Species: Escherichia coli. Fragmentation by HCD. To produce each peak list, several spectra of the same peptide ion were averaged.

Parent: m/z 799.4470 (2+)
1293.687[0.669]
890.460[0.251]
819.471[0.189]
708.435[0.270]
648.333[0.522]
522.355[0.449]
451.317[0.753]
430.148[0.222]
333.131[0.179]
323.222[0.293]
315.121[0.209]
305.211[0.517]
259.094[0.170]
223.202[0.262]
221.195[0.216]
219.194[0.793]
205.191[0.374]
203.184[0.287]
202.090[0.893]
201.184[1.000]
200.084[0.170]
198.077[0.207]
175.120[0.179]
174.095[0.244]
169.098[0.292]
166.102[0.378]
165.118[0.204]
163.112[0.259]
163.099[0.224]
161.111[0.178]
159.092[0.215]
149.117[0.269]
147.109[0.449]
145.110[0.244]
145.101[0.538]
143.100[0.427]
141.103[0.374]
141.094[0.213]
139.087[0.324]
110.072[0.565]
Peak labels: 451.317 is y1, 522.355 is y2, 708.435 is y3, 648.333 is b3, 890.460 is b5, 819.471 is y4-H2O, 159.092 is immonium W, 305.211 is whole tag
First choice: (itraq8)-PMDIEWAK(itraq8)
Certainty: 0.99
Formula: C59[13C]14H116N16[15N]2O19S; Theoretical neutral mass: 1596.8795 Da; Share of listed intensity explained: 22%; Backbone bonds with an ion: 4 of 7; Order taken from the database: P1-D3, I4-E5